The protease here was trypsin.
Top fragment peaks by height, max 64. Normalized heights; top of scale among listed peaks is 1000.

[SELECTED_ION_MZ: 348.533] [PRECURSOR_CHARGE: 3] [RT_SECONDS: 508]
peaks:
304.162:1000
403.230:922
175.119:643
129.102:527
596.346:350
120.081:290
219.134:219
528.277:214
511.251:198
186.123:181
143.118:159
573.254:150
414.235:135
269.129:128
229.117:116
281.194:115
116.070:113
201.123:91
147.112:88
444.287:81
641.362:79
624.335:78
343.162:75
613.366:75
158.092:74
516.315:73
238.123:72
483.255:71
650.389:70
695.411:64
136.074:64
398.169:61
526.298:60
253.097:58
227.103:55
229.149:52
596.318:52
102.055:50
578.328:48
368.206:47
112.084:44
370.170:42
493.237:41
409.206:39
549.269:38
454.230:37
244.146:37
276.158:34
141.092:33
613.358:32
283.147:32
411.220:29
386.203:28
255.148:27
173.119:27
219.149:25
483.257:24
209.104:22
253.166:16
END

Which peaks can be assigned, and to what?
y1 +R at 175.119 | y2 +E at 304.162 | y3 +V at 403.230 | y4 +L at 516.315 | b2 +GK at 186.123 | b4 +LD at 414.235 | b5 +N at 528.277 | b6 +L at 641.362 | y1-NH3 at 158.092 | y3-NH3 at 386.203 | b3-H2O at 281.194 | b5-NH3 at 511.251 | b6-NH3 at 624.335 | a6 at 613.366 | int. LD-CO at 201.123 | int. LD at 229.117 | int. LDN at 343.162 | imm. E at 102.055

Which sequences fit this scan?
GKLDNLVER
Probability: 99%

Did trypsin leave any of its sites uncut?
The enzyme failed to cut after K2, giving a count of 1.